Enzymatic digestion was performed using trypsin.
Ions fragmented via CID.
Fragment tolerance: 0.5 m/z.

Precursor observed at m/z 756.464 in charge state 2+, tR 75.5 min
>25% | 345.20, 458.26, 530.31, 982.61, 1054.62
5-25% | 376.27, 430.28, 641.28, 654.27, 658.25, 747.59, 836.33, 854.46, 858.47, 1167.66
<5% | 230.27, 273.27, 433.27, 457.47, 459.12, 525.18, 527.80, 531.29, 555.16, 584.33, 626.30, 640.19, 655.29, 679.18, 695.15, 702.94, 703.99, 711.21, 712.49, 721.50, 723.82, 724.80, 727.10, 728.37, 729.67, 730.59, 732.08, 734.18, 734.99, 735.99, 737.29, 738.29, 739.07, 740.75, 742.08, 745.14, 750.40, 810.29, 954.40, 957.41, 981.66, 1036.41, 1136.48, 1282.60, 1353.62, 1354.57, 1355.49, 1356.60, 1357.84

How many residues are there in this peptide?
Peptide length = 10 residues.

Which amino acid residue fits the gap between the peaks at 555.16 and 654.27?
The residue matching the gap of 99.11 is valine (V), residue mass 99.07.

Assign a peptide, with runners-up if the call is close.
(tmt)-DIPVTVQPGK(tmt)
Probability: 99%
Close rivals: none in contention

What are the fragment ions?
345.20 b1 | 376.27 y1 | 430.28 a2 | 433.27 y2 | 458.26 b2 | 459.12 b2+i | 527.80 y8(2+) | 530.31 y3 | 531.29 y3+i | 555.16 b3 | 626.30 a4 | 641.28 y4-NH3 | 654.27 b4 | 655.29 b4+i | 658.25 y4 | 747.59 prec-H2O(2+) | 854.46 b6 | 858.47 y6 | 957.41 y7 | 982.61 b7 | 1054.62 y8 | 1167.66 y9